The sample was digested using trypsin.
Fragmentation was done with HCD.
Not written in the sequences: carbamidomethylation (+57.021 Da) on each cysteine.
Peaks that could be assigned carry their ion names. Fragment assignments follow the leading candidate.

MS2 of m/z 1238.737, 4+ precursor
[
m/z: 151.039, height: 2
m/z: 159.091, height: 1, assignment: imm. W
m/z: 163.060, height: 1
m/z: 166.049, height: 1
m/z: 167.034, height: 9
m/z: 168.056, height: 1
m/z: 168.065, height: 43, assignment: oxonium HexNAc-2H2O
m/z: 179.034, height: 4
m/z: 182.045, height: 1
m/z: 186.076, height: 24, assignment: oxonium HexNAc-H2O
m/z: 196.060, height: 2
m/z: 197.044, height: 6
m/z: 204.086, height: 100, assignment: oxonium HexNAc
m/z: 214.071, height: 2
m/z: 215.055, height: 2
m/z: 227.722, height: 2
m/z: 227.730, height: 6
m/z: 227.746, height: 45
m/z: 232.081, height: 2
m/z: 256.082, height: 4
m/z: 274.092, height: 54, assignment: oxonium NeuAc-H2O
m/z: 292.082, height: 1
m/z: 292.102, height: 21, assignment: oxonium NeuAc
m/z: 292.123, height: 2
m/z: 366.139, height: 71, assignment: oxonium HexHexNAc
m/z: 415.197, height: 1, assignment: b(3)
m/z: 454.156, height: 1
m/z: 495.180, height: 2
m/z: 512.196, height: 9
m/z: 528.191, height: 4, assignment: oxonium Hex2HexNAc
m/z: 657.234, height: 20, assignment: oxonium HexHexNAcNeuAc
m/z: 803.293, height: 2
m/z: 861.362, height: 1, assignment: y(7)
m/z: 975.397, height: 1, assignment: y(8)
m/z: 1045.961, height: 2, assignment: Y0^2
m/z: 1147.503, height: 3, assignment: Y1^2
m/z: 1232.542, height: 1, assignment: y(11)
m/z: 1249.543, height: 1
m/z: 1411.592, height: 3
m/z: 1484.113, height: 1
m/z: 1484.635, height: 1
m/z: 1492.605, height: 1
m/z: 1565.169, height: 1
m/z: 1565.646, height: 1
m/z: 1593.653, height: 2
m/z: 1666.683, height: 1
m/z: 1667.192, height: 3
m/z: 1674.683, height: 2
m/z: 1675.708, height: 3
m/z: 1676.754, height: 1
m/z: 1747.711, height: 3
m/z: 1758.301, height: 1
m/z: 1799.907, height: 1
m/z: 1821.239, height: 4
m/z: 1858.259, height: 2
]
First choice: LDWLGNCSGLNDESYGYK plus an N-glycan near 2861 Da; its composition is open
ID confidence: 90%